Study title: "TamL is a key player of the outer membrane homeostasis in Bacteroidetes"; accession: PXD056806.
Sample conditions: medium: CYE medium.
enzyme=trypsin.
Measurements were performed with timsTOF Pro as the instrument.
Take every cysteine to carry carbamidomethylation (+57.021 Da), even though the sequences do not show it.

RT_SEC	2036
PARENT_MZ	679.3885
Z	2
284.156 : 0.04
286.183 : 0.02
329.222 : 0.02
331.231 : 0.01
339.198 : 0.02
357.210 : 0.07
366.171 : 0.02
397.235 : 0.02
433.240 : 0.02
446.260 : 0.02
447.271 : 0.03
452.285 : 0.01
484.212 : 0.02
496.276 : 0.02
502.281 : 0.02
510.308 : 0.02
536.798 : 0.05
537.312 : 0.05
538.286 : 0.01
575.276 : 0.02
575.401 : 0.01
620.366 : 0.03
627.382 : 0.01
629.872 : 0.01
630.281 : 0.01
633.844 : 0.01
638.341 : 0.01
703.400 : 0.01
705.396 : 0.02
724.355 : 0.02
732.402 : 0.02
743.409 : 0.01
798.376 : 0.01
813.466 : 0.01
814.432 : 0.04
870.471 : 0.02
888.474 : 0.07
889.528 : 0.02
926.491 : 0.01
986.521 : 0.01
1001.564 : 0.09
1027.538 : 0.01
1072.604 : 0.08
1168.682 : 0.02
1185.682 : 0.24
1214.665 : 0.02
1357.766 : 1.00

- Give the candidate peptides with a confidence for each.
  1. TALALGQKEDALK, probability 99%

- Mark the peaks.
  331.23 (y3), 446.26 (y4), 703.40 (y6), 888.47 (y8), 1001.56 (y9), 1072.60 (y10), 536.80 (y10²⁺), 1185.68 (y11), 357.21 (b4), 1027.54 (b10), 814.43 (y7-NH3), 870.47 (y8-H2O), 339.20 (b4-H2O), 452.29 (b5-H2O), 638.34 (b7-NH3), 1357.77 (prec)

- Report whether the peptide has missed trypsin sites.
  1 (after K8).

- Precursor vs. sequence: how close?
  Compared with the calculated m/z (679.3879), the error amounts to +0.9 ppm.

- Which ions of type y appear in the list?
  y3, y4, y6, y8, y9, y10 and y11.